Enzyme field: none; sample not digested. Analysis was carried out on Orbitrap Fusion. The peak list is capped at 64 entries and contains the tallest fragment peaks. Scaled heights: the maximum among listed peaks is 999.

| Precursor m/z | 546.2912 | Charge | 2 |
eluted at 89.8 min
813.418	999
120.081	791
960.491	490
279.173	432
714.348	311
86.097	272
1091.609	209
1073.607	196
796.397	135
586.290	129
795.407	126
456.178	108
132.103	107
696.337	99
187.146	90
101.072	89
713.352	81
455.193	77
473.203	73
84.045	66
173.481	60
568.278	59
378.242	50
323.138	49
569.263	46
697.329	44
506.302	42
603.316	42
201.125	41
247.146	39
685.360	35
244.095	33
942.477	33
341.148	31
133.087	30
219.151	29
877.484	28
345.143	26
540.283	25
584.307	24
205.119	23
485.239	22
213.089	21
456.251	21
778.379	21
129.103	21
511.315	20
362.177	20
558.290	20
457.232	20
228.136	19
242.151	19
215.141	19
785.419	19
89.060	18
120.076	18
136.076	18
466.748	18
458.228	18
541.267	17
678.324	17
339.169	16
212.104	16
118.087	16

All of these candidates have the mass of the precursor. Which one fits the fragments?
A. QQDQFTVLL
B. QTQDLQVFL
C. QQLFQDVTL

B

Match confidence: confident, 99%
Fragment assignments:
| m/z | ion |
|---|---|
| 84.045 | imm(Q-NH3) |
| 86.097 | imm(L/I) |
| 101.072 | a1 |
| 120.081 | imm(F) |
| 132.103 | y1 |
| 212.104 | b2-H2O |
| 213.089 | b2-NH3 |
| 219.151 | internal VF-CO |
| 228.136 | internal QV |
| 242.151 | internal LQ |
| 244.095 | internal QD |
| 247.146 | internal VF |
| 279.173 | y2 |
| 341.148 | b3-NH3 |
| 345.143 | internal TQD |
| 378.242 | y3 |
| 455.193 | b4-H2O |
| 456.178 | b4-NH3 |
| 456.251 | internal DLQV |
| 458.228 | internal TQDL |
| 473.203 | b4 |
| 485.239 | internal QDLQ |
| 506.302 | y4 |
| 558.290 | a5 |
| 568.278 | b5-H2O |
| 569.263 | b5-NH3 |
| 586.290 | b5 |
| 696.337 | b6-H2O |
| 714.348 | b6 |
| 785.419 | a7 |
| 795.407 | b7-H2O |
| 796.397 | b7-NH3 |
| 813.418 | b7 |
| 942.477 | b8-H2O |
| 960.491 | b8 |